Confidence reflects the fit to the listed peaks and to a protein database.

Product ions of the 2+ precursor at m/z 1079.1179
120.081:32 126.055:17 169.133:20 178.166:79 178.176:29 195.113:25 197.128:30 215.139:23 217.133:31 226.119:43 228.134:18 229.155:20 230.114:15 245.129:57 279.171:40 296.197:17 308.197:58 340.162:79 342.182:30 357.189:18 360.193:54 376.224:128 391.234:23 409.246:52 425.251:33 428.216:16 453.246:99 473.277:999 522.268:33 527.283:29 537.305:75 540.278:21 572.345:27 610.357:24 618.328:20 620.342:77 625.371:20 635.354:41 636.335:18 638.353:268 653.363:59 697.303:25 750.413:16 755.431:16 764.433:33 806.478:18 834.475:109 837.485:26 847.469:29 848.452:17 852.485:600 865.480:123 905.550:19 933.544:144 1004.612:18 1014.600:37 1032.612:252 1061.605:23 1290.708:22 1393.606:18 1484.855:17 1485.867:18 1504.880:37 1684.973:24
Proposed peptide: SLPQNIPPLTQTPVVVPPFL (prob. 0.99)
Mods: none; Elemental formula: C103H165N23O27; Error: -1.5 ppm; Matched intensity: 51%; Bonds covered: 10 of 19; Taxon: Bos taurus; Stretches of unproven order: S1-N5, L9-T10, Q11-T12, P13-V15, F19-L20
Peaks accounted for: imm. F at 120.081 | y2 at 279.171 | internal PVV at 296.197 | internal IPP at 308.197 | internal PQN at 340.162 | internal PPF at 342.182 | y3 at 376.224 | internal PPLT at 409.246 | internal TQTP at 428.216 | internal LPQN at 453.246 | y4 at 473.277 | b5-H2O at 522.268 | internal PPLTQ at 537.305 | b5 at 540.278 | y5 at 572.345 | a6 at 625.371 | b6-H2O at 635.354 | b6-NH3 at 636.335 | internal PPLTQT at 638.353 | b6 at 653.363 | b7 at 750.413 | b8 at 847.469 | b10 at 1061.605 | b12 at 1290.708 | y14 at 1504.880 | b16 at 1684.973

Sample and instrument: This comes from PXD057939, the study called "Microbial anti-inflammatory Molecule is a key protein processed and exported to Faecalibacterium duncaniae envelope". The biological material was derived from Faecalibacterium duncaniae. Supernatant peptides: Oasis HLB solid-phase extraction, 10 kDa filtrate. Envelope/cytoplasm fractions: short SDS-PAGE, in-gel trypsin digestion. Nano C18 RP LC, Orbitrap Fusion Lumos, positive mode, data-dependent HCD. Sample details: strain: A2-165; medium: BHIS-GAC (brain heart infusion, yeast extract, glucose, acetate, cysteine); material: culture supernatant; extract: Oasis HLB solid-phase extraction, 10 kDa filtrate (peptides); time: 25 h (late stationary phase). The peptides went into the measurement without being digested by a protease. These are HCD spectra acquired on Orbitrap Fusion Lumos.